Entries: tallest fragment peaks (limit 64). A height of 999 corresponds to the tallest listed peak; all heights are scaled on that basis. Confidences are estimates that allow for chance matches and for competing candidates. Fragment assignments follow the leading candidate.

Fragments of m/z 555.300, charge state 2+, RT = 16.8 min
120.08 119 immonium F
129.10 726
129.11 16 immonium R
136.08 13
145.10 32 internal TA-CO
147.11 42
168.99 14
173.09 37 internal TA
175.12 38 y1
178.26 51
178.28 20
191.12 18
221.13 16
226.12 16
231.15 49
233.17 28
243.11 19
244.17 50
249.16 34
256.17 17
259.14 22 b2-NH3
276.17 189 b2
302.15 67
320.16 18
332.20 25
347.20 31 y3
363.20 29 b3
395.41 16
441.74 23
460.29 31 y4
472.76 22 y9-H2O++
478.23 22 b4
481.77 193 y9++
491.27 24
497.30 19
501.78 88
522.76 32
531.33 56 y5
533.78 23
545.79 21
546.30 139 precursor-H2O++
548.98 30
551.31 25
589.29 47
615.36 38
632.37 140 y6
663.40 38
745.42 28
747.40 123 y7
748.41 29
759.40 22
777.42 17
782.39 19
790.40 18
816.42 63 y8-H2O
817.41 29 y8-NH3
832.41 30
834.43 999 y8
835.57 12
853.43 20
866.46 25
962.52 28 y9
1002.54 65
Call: FKSDTALTAR (confidence 99%)
Modified residues: none | Calculated monoisotopic mass: 1108.5877 Da | Share of listed intensity explained: 55% | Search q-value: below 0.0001 | Taxon: Mus musculus | Precursor neutral mass: 1108.585 Da

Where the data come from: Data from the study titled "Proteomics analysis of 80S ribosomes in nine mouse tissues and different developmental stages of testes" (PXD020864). The sample comes from Mus musculus. Sample details: material: kidney; time: adult; extract: 80S ribosome (monosome) proteins. Digestion enzyme: trypsin. These are HCD spectra acquired on Orbitrap Fusion Lumos.